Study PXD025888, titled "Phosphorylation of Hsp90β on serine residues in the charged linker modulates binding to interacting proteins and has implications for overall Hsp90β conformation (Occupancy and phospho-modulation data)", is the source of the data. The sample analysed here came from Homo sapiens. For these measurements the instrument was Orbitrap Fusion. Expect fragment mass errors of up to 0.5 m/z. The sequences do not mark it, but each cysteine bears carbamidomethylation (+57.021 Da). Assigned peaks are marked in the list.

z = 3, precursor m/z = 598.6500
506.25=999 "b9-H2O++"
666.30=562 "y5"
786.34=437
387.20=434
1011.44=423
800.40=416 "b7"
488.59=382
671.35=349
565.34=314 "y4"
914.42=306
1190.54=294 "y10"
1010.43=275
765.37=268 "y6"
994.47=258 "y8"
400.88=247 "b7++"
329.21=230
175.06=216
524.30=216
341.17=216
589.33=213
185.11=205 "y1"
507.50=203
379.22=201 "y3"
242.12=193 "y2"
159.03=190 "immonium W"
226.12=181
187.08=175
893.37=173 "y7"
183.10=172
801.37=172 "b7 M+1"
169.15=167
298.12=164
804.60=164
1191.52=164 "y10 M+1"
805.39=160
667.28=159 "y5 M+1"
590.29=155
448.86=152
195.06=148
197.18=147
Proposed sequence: ICHGK(+8)PVTQVTWHGR(+10) (99%)
Formula: C66[13C]12H122N20[15N]6O20S | Explained intensity: 46% | Bonds covered: 9 of 14 | Observed mass: 1792.928 Da | Residues whose order the peaks leave open: I1-K5, P6-V7